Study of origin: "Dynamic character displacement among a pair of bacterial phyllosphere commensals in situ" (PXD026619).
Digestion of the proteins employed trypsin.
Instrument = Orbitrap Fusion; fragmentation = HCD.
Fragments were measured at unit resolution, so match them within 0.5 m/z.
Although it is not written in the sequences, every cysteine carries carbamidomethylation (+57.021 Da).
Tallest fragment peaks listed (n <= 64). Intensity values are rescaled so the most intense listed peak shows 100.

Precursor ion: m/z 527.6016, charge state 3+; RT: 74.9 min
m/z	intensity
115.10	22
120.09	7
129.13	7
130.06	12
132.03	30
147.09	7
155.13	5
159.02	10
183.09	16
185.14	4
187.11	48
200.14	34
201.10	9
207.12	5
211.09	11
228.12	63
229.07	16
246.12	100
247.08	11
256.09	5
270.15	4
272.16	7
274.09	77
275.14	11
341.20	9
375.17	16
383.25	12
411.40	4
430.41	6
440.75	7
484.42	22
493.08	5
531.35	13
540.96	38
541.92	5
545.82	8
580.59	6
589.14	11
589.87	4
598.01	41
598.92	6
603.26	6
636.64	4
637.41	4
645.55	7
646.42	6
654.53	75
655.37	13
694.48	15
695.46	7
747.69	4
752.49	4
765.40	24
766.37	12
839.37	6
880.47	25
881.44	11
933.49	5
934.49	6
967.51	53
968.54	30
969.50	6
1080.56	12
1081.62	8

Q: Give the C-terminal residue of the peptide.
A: That is lysine (K).

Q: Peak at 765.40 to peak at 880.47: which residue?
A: Gap 115.07: aspartate (D), residue mass 115.03.

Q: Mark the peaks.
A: [(147.09, "y1"), (375.17, "y3"), (531.35, "y4"), (694.48, "y5"), (765.40, "y6"), (383.25, "y6²⁺"), (880.47, "y7"), (440.75, "y7²⁺"), (967.51, "y8"), (484.42, "y8²⁺"), (1080.56, "y9"), (540.96, "y9²⁺"), (598.01, "y10²⁺"), (654.53, "y11²⁺"), (747.69, "y12²⁺"), (274.09, "b2"), (129.13, "y1-H2O"), (130.06, "y1-NH3"), (246.12, "a2"), (159.02, "immonium W"), (695.46, "y5 iso1"), (766.37, "y6 iso1"), (881.44, "y7 iso1"), (968.54, "y8 iso1"), (1081.62, "y9 iso1")]

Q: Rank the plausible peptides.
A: SWLNLSDAYRPMK
Confidence: firm, 99%
Other candidates: -

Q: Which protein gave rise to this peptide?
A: Peptidase S9 (SB4_03005, A0A147J246, Sphingomonas sanguinis), residues 349 to 361; the same sequence is also encoded elsewhere (other genes: 5).

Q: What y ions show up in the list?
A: y1, y3, y4, y5, y6, y7, y8, y9, y10, y11 and y12.